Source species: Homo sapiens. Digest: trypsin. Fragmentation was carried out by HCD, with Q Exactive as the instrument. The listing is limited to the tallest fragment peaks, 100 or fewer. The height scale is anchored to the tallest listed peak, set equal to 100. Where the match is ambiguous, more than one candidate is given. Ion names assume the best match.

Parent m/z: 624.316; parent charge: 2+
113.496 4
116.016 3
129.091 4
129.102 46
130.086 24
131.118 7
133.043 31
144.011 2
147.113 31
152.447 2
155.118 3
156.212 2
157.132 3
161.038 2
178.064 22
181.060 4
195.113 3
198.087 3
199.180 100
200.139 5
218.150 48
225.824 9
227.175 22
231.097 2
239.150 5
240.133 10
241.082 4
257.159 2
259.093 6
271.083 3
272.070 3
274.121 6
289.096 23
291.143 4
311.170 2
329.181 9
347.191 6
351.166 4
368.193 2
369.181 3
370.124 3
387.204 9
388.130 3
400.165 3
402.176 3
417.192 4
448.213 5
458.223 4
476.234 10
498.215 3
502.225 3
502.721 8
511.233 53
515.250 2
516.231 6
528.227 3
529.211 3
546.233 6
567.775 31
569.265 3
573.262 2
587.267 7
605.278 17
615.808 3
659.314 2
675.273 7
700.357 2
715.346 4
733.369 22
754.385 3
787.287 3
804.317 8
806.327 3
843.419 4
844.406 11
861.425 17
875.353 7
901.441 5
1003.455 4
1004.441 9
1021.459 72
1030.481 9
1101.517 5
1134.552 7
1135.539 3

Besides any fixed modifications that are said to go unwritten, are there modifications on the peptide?
Yes, it bears carbamidomethylation on C3.

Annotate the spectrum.
| m/z | ion |
|---|---|
| 147.113 | y1 |
| 218.150 | y2 |
| 347.191 | y3 |
| 476.234 | y4 |
| 605.278 | y5 |
| 733.369 | y6 |
| 861.425 | y7 |
| 1021.459 | y8 |
| 511.233 | y8^2 |
| 1134.552 | y9 |
| 567.775 | y9^2 |
| 227.175 | b2 |
| 387.204 | b3 |
| 901.441 | b7 |
| 1030.481 | b8 |
| 1101.517 | b9 |
| 129.102 | y1-18 |
| 130.086 | y1-17 |
| 200.139 | y2-18 |
| 329.181 | y3-18 |
| 458.223 | y4-18 |
| 587.267 | y5-18 |
| 843.419 | y7-18 |
| 844.406 | y7-17 |
| 1003.455 | y8-18 |
| 1004.441 | y8-17 |
| 502.225 | y8-18^2 |
| 502.721 | y8-17^2 |
| 754.385 | b6-18 |
| 199.180 | a2 |
| 615.808 | precursor-17^2 |
| 231.097 | int(EE-28) |
| 241.082 | int(EE-18) |
| 257.159 | int(QK) |
| 259.093 | int(EE) |
| 274.121 | int(IC(cam)) |
| 289.096 | int(C(cam)Q) |
| 417.192 | int(C(cam)QK) |
| 516.231 | int(KEEE) |
| 546.233 | int(C(cam)QKE) |
| 133.043 | immonium C(cam) |

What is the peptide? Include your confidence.
IIC(cam)QKEEEAK
Confidence: firm, 99%